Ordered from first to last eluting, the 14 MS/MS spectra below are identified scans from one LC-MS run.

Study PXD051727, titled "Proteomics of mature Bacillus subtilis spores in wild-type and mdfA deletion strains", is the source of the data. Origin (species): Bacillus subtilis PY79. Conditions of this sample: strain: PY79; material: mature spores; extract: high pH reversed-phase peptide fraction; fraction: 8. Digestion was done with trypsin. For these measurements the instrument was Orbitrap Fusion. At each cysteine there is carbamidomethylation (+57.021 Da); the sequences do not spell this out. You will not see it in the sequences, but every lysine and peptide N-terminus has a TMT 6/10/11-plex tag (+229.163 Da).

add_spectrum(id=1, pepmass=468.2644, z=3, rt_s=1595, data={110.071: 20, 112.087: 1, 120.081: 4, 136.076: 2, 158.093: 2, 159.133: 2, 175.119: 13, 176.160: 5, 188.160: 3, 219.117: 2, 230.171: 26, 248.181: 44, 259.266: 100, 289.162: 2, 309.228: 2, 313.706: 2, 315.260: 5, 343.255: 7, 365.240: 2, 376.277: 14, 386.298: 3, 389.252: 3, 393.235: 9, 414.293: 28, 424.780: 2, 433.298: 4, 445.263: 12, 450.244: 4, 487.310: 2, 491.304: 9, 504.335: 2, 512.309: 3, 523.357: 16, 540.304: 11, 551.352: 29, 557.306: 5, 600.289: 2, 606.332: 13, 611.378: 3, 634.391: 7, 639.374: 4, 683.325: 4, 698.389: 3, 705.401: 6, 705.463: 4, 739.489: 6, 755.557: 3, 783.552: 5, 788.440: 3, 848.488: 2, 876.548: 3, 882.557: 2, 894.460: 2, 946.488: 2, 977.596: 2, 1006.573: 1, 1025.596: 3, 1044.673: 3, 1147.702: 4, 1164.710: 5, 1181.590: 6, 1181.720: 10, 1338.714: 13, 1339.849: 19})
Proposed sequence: LAHM(+15.99)VDDK, almost certain, 99%
Mods: oxidation on M4
Chemical formula: C55[13C]8H105N13[15N]2O18S
Matched intensity: 36%
Measured neutral mass: 1401.771 Da
Labelled peaks: 110.071 is Imm-H; 230.171 is tag ion; 315.260 is a1; 343.255 is b1; 376.277 is y1; 386.298 is a2; 414.293 is b2; 491.304 is y2; 523.357 is a3; 551.352 is b3; 606.332 is y3; 634.391 is b4-CH4SO; 698.389 is b4; 705.401 is y4; 788.440 is y5-CH4SO; 848.488 is b6-CH4SO

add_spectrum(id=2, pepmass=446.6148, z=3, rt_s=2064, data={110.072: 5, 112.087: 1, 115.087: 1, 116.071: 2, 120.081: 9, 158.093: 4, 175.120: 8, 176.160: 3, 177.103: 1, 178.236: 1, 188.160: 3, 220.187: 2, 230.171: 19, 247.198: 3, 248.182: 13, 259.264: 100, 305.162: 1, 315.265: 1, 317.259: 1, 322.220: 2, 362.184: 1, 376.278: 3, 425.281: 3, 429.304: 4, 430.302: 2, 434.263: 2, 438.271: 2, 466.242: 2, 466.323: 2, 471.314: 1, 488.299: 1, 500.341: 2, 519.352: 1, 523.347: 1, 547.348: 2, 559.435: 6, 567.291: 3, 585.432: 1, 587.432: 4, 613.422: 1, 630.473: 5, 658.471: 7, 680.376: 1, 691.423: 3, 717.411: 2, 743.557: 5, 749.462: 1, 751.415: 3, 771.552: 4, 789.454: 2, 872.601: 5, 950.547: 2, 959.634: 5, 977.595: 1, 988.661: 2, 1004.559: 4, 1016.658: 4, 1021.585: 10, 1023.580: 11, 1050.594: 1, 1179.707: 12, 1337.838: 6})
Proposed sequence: KAITSGFR, almost certain, 99%
Mods: only the fixed ones
Chemical formula: C55[13C]8H106N14[15N]2O15
Matched intensity: 33%
Measured neutral mass: 1336.823 Da
Labelled peaks: 112.087 is Imm-R-NH3; 120.081 is Imm-F; 158.093 is y1-NH3; 175.120 is y1; 230.171 is tag ion; 305.162 is y2-NH3; 362.184 is y3-NH3; 466.242 is y4; 471.314 is b5-H2O 2+; 559.435 is a1; 567.291 is y5; 587.432 is b1; 630.473 is a2; 658.471 is b2; 680.376 is y6; 743.557 is a3; 751.415 is y7; 771.552 is b3; 872.601 is b4; 959.634 is b5; 988.661 is a6; 1016.658 is b6; 1337.838 is precursor

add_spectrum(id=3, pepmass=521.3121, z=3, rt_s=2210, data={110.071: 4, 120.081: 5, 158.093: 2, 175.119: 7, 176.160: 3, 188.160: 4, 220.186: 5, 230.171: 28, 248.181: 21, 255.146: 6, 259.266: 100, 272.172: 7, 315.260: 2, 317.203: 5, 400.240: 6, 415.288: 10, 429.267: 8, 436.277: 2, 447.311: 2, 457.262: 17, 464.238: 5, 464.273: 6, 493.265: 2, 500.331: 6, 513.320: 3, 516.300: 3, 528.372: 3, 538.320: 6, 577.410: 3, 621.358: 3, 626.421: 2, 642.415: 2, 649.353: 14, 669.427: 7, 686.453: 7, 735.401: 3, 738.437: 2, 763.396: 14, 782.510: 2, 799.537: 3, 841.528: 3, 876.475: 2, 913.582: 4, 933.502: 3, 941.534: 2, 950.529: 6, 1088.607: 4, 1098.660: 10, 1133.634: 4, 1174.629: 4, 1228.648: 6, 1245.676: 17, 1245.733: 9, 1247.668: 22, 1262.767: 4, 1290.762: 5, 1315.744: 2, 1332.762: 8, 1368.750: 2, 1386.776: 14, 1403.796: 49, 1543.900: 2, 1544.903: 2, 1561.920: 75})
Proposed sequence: SFGQNIGKPR, almost certain, 99%
Mods: only the fixed ones
Chemical formula: C64[13C]8H118N18[15N]2O18
Matched intensity: 40%
Measured neutral mass: 1560.914 Da
Labelled peaks: 120.081 is Imm-F; 158.093 is y1-NH3; 175.119 is y1; 230.171 is tag ion; 255.146 is y2-NH3; 272.172 is y2; 317.203 is b1; 436.277 is a2; 464.273 is b2; 528.372 is int IGK; 621.358 is a4; 642.415 is int NIGK; 649.353 is b4; 669.427 is y4-NH3; 686.453 is y4; 735.401 is a5; 763.396 is b5; 782.510 is y5-NH3; 799.537 is y5; 876.475 is b6; 913.582 is y6; 933.502 is b7; 1098.660 is y8; 1245.733 is y9; 1262.767 is a8; 1290.762 is b8; 1561.920 is precursor

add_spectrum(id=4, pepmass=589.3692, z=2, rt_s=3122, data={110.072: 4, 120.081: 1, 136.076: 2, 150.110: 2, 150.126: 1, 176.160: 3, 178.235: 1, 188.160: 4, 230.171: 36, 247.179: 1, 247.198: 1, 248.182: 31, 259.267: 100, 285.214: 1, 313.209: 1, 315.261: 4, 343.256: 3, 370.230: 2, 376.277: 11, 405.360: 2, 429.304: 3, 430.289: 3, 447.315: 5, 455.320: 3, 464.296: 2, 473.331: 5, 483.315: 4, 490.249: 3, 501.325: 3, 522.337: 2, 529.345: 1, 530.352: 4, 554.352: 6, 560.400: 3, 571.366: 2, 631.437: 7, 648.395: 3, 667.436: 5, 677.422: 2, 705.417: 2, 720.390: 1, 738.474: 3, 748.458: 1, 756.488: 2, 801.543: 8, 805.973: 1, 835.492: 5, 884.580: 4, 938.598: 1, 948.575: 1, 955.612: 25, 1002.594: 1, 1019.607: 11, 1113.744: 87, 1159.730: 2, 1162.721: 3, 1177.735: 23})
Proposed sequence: ISAFGPK, highly likely, 90%
Mods: only the fixed ones
Chemical formula: C50[13C]8H94N10[15N]2O13
Matched intensity: 24%
Measured neutral mass: 1176.724 Da
Labelled peaks: 120.081 is Imm-F; 230.171 is tag ion; 315.261 is a1; 343.256 is b1; 376.277 is y1; 430.289 is b2; 455.320 is y2-H2O; 473.331 is y2; 483.315 is b3-H2O; 501.325 is b3; 530.352 is y3; 648.395 is b4; 677.422 is y4; 705.417 is b5; 748.458 is y5; 835.492 is y6; 1177.735 is precursor

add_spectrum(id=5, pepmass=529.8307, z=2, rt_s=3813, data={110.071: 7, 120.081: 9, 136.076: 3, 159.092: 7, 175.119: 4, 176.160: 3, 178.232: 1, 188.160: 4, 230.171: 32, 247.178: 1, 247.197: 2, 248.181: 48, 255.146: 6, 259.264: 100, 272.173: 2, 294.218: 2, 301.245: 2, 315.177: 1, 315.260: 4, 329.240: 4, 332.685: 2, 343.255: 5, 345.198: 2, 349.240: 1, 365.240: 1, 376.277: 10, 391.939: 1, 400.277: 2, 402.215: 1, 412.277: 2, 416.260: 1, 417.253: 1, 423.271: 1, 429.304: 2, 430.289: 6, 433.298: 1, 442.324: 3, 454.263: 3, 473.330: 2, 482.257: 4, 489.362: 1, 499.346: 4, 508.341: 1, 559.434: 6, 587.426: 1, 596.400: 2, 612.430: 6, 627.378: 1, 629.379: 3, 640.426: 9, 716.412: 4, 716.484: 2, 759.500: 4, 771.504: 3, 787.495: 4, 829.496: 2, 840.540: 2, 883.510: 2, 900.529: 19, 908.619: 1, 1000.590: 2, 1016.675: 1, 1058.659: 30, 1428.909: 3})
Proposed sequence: LSPLFPR, almost certain, 98%
Mods: only the fixed ones
Chemical formula: C48[13C]4H84N11[15N]O11
Matched intensity: 33%
Measured neutral mass: 1057.647 Da
Labelled peaks: 120.081 is Imm-F; 175.119 is y1; 230.171 is tag ion; 255.146 is y2-NH3; 272.173 is y2; 315.260 is a1; 343.255 is b1; 402.215 is y3-NH3; 412.277 is b2-H2O; 430.289 is b2; 499.346 is a3; 612.430 is a4; 629.379 is y5; 640.426 is b4; 716.412 is y6; 759.500 is a5; 787.495 is b5; 1058.659 is precursor

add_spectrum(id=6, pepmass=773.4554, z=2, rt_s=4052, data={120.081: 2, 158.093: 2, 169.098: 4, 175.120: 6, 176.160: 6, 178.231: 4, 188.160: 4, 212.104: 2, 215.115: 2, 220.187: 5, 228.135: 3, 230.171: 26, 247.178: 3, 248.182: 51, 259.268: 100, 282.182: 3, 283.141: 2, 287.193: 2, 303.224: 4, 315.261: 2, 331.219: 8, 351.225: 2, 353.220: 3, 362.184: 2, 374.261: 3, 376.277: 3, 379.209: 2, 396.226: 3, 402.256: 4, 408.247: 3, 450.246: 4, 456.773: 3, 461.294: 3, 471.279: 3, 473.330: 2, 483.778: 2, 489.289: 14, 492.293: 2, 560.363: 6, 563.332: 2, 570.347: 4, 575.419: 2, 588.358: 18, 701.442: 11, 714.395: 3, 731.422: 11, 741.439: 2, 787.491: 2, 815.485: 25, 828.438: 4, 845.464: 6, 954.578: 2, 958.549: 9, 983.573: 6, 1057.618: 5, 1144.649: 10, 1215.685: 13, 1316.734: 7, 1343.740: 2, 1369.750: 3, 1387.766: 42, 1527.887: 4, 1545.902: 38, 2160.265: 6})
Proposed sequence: TASVINPAIAFGR, highly likely, 90%
Mods: only the fixed ones
Chemical formula: C67[13C]4H117N18[15N]O19
Matched intensity: 50%
Measured neutral mass: 1544.896 Da
Labelled peaks: 120.081 is Imm-F; 158.093 is y1-NH3; 175.120 is y1; 215.115 is y2-NH3; 230.171 is tag ion; 282.182 is int PAI; 283.141 is int NPA; 303.224 is a1; 331.219 is b1; 353.220 is int PAIA; 362.184 is y3-NH3; 374.261 is a2; 379.209 is y3; 396.226 is int INPA; 402.256 is b2; 450.246 is y4; 461.294 is a3; 471.279 is b3-H2O; 489.289 is b3; 560.363 is a4; 563.332 is y5; 570.347 is b4-H2O; 588.358 is b4; 701.442 is b5; 714.395 is y7-NH3; 731.422 is y7; 787.491 is a6; 815.485 is b6; 828.438 is y8-NH3; 845.464 is y8; 958.549 is y9; 983.573 is b8; 1057.618 is y10; 1144.649 is y11; 1215.685 is y12; 1545.902 is precursor

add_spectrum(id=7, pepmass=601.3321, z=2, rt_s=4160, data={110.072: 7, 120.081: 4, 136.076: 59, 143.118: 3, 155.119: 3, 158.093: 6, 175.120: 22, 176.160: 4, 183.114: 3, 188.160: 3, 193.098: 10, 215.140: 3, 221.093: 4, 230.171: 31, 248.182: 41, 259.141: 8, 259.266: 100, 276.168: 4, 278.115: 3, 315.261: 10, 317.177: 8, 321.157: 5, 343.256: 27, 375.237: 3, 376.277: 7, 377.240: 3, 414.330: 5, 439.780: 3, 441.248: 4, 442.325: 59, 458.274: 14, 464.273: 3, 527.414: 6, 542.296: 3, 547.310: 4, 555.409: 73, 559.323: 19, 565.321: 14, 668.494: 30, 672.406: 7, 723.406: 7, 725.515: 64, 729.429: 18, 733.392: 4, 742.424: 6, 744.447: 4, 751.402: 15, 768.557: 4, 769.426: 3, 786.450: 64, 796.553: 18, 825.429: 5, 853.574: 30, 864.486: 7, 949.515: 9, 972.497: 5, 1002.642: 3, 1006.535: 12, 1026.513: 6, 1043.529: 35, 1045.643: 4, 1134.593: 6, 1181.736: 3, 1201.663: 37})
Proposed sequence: FSTWLYR, almost certain, 99%
Mods: only the fixed ones
Chemical formula: C56[13C]4H85N12[15N]O13
Matched intensity: 23%
Measured neutral mass: 1200.650 Da
Labelled peaks: 120.081 is Imm-F; 136.076 is Imm-Y; 158.093 is y1-NH3; 175.120 is y1; 230.171 is tag ion; 321.157 is y2-NH3; 377.240 is b1; 464.273 is b2; 547.310 is b3-H2O; 565.321 is b3; 723.406 is a4; 733.392 is b4-H2O; 751.402 is b4; 825.429 is y6; 864.486 is b5; 1201.663 is precursor

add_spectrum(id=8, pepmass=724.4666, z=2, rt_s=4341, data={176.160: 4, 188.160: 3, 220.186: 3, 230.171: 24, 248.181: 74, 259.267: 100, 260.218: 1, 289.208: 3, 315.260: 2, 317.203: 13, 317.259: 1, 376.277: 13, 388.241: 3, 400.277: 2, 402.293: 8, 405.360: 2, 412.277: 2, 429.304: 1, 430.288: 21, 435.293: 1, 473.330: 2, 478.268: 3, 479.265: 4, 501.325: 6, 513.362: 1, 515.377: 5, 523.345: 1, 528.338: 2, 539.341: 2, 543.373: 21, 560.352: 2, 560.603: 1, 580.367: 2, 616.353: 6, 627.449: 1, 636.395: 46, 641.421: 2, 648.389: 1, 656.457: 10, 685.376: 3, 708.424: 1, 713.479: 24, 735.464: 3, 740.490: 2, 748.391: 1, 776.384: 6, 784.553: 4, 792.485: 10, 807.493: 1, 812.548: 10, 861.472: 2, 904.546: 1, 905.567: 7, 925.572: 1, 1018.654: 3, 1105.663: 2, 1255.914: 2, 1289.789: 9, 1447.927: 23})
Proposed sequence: SIIIGVPYK, almost certain, 99%
Mods: only the fixed ones
Chemical formula: C64[13C]8H120N12[15N]2O16
Matched intensity: 49%
Measured neutral mass: 1446.919 Da
Labelled peaks: 230.171 is tag ion; 289.208 is a1; 317.203 is b1; 376.277 is y1; 402.293 is a2; 412.277 is b2-H2O; 430.288 is b2; 515.377 is a3; 539.341 is y2; 543.373 is b3; 636.395 is y3; 656.457 is b4; 713.479 is b5; 735.464 is y4; 784.553 is a6; 792.485 is y5; 812.548 is b6; 905.567 is y6; 1018.654 is y7; 1447.927 is precursor

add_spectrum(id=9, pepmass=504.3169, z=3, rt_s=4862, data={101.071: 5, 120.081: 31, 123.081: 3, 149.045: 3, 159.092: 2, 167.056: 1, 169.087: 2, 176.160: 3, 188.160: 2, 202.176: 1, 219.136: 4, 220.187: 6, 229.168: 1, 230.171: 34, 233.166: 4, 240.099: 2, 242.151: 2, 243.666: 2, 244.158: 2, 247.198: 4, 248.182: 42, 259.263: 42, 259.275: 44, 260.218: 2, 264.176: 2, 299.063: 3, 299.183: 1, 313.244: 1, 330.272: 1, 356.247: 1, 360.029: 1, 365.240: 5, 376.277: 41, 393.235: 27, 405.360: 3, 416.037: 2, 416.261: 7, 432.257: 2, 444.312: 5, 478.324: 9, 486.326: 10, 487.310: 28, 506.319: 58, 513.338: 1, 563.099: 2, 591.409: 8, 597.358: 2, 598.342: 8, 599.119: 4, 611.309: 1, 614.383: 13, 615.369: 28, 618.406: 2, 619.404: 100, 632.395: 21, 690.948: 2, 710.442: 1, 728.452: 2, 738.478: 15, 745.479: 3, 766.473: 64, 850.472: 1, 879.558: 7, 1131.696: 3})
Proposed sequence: YILFLQQK, almost certain, 99%
Mods: only the fixed ones
Chemical formula: C68[13C]8H121N13[15N]2O16
Matched intensity: 69%
Measured neutral mass: 1509.929 Da
Labelled peaks: 101.071 is Imm-Q; 120.081 is Imm-F; 230.171 is tag ion; 242.151 is int LQ; 244.158 is y2-NH3 2+; 365.240 is a1; 376.277 is y1; 393.235 is b1; 478.324 is a2; 486.326 is y2-H2O; 487.310 is y2-NH3; 506.319 is b2; 591.409 is a3; 614.383 is y3-H2O; 615.369 is y3-NH3; 619.404 is b3; 632.395 is y3; 728.452 is y4-NH3; 738.478 is a4; 745.479 is y4; 766.473 is b4; 879.558 is b5

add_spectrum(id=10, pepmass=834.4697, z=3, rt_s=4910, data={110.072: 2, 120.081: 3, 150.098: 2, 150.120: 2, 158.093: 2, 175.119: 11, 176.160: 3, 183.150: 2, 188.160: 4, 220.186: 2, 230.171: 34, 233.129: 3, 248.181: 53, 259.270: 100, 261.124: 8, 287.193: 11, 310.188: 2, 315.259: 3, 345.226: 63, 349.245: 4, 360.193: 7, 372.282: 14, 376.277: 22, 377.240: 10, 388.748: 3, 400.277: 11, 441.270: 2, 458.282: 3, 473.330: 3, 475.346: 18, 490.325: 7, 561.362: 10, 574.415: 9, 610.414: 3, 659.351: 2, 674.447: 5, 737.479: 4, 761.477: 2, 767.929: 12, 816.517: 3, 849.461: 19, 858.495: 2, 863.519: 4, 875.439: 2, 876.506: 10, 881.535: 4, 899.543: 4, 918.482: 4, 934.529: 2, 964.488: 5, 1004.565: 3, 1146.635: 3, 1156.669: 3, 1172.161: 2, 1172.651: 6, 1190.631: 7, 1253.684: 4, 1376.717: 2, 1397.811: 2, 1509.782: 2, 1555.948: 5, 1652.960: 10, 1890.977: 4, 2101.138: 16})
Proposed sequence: GIPLTTSIAALNRDTNLQAFR, highly likely, 90%
Mods: only the fixed ones
Chemical formula: C107[13C]4H186N31[15N]O33
Matched intensity: 23%
Measured neutral mass: 2500.387 Da
Labelled peaks: 120.081 is Imm-F; 158.093 is y1-NH3; 175.119 is y1; 230.171 is tag ion; 287.193 is b1; 372.282 is a2; 400.277 is b2; 610.414 is b4; 849.461 is y7; 881.535 is b7-H2O; 899.543 is b7; 934.529 is b16 2+; 964.488 is y8; 1652.960 is b14

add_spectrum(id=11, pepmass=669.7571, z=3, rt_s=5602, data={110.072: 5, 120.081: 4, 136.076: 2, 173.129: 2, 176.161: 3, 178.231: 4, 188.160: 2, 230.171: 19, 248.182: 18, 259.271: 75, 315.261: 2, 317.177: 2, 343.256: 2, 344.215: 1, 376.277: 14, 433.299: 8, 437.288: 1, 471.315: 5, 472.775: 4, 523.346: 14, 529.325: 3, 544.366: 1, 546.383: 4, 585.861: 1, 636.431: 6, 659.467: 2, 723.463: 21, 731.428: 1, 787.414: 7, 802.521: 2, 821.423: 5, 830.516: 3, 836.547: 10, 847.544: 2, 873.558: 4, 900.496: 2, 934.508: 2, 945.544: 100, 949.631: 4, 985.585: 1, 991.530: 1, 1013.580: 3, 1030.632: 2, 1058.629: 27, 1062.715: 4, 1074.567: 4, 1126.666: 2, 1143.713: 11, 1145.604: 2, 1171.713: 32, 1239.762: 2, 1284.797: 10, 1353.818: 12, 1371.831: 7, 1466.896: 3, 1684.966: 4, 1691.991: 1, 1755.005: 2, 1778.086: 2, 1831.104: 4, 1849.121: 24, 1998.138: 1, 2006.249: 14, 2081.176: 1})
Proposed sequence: NKEDILISLFK, highly likely, 90%
Mods: only the fixed ones
Chemical formula: C85[13C]12H162N17[15N]3O24
Matched intensity: 56%
Measured neutral mass: 2006.249 Da
Labelled peaks: 120.081 is Imm-F; 230.171 is tag ion; 344.215 is b1; 376.277 is y1; 523.346 is y2; 636.431 is y3; 723.463 is y4; 802.521 is a3; 830.516 is b3; 836.547 is y5; 945.544 is b4; 949.631 is y6; 1030.632 is a5; 1058.629 is b5; 1062.715 is y7; 1143.713 is a6; 1171.713 is b6; 1284.797 is b7; 1353.818 is b8-H2O; 1371.831 is b8; 1466.896 is b9-H2O

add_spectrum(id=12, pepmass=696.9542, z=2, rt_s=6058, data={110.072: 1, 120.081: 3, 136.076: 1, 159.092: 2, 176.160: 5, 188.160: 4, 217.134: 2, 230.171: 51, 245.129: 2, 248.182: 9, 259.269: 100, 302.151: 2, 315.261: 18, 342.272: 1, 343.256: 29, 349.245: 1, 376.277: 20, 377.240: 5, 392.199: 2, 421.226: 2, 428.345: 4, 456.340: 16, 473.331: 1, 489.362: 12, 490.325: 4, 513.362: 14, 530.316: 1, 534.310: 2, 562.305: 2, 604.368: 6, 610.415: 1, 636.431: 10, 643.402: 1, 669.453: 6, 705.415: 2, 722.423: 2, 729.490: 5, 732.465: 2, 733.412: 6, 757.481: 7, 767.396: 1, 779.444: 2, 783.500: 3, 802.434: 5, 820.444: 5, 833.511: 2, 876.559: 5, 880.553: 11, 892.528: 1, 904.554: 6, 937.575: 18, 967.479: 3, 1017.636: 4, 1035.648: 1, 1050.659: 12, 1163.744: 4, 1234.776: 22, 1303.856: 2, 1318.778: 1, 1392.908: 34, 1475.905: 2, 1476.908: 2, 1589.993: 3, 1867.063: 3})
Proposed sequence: LLGPFFLK, almost certain, 99%
Mods: only the fixed ones
Chemical formula: C65[13C]8H115N11[15N]2O13
Matched intensity: 55%
Measured neutral mass: 1391.894 Da
Labelled peaks: 120.081 is Imm-F; 230.171 is tag ion; 302.151 is int GPF; 315.261 is a1; 343.256 is b1; 376.277 is y1; 392.199 is int PFF; 428.345 is a2; 456.340 is b2; 489.362 is y2; 513.362 is b3; 610.415 is b4; 636.431 is y3; 729.490 is a5; 757.481 is b5; 783.500 is y4; 876.559 is a6; 880.553 is y5; 904.554 is b6; 937.575 is y6; 1017.636 is b7; 1050.659 is y7; 1392.908 is precursor
Likely interfering peptide: FLNESM(+15.99)VQLGDKLTGWLK/4 at m/z 696.40, with 490.325 is b2; 604.368 is b3; 732.465 is y4; 733.412 is b4; 820.444 is b5; 833.511 is y5; 967.479 is b6; 1303.856 is y7; 1475.905 is y9

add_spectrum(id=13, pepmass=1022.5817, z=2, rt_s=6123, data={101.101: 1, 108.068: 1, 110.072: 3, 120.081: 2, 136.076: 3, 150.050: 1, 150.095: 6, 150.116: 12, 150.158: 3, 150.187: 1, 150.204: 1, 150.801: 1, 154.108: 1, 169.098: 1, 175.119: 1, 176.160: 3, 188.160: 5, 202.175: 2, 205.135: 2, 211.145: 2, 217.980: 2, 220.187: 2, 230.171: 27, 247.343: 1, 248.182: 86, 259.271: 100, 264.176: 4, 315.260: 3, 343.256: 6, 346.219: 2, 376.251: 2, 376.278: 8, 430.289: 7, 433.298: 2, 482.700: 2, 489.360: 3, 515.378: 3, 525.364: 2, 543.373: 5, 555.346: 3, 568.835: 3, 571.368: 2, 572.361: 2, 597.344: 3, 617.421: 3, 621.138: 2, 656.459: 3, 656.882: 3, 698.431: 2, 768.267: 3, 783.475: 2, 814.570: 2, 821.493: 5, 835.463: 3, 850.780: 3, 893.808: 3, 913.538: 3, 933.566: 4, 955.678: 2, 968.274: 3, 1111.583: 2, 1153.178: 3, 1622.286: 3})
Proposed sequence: ISILYNLYCGELK, highly likely, 90%
Mods: only the fixed ones
Chemical formula: C89[13C]8H156N18[15N]2O25S
Matched intensity: 20%
Measured neutral mass: 2043.149 Da
Labelled peaks: 136.076 is Imm-Y; 230.171 is tag ion; 315.260 is a1; 343.256 is b1; 376.278 is y1; 430.289 is b2; 489.360 is y2; 515.378 is a3; 525.364 is b3-H2O; 543.373 is b3; 656.459 is b4; 835.463 is y5; 933.566 is b6

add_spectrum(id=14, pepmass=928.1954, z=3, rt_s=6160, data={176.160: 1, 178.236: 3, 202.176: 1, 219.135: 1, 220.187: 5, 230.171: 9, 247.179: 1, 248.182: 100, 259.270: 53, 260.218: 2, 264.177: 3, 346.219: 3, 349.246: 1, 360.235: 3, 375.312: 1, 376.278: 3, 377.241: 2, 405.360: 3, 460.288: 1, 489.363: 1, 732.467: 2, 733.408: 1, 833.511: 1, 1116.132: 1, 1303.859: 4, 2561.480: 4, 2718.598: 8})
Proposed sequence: FLNESM(+15.99)VQLGDKLTGWLK, highly likely, 90%
Mods: oxidation on M6
Chemical formula: C119[13C]12H211N26[15N]3O34S
Matched intensity: 11%
Measured neutral mass: 2781.564 Da
Labelled peaks: 230.171 is tag ion; 349.246 is a1; 376.278 is y1; 377.241 is b1; 489.363 is y2; 732.467 is y4; 733.408 is b4; 833.511 is y5; 1303.859 is y7